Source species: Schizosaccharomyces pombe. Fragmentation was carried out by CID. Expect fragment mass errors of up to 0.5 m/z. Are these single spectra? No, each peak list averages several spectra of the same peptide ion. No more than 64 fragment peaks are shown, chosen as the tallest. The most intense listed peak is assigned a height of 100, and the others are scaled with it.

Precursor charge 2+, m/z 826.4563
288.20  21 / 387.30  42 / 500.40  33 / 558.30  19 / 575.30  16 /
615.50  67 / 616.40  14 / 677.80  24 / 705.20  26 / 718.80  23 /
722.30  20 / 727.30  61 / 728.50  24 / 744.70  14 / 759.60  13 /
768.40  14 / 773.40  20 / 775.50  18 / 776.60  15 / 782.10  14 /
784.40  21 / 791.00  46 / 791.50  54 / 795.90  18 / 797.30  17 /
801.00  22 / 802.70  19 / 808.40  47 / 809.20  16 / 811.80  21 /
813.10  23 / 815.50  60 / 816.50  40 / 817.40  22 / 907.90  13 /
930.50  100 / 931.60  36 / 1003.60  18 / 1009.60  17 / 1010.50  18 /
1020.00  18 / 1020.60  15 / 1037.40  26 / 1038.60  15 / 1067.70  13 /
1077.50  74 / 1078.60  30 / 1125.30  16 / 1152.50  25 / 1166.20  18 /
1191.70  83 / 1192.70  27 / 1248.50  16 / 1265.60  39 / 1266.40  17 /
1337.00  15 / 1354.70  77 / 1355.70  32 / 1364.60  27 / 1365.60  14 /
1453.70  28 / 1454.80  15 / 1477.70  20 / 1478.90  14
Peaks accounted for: 288.20 -> y2, 387.30 -> y3, 500.40 -> y4, 615.50 -> y5, 815.50 -> y7, 930.50 -> y8, 1077.50 -> y9, 1191.70 -> y10, 1354.70 -> y11, 677.80 -> y11++, 1453.70 -> y12, 727.30 -> y12++, 575.30 -> b5, 722.30 -> b6, 1037.40 -> b9, 1152.50 -> b10, 1265.60 -> b11, 1364.60 -> b12, 1477.70 -> b13, 558.30 -> b5-NH3, 705.20 -> b6-NH3, 1020.60 -> b9-NH3, 1248.50 -> b11-NH3, 616.40 -> y5 isotope, 816.50 -> y7 isotope, 931.60 -> y8 isotope, 1038.60 -> b9 isotope, 1078.60 -> y9 isotope, 1192.70 -> y10 isotope, 1266.40 -> b11 isotope, 1355.70 -> y11 isotope, 1365.60 -> b12 isotope, 1454.80 -> y12 isotope
Hits: {"VVVYNFDSLDIVLR": "almost certain"}
Modifications: none
Molecular formula: C77H122N18O22
Share of listed intensity explained: 64%
From protein: Deadenylation-dependent mRNA-decapping factor pdc2 (pdc2, O42958)
Position in protein: 553-566
Taxon: Schizosaccharomyces pombe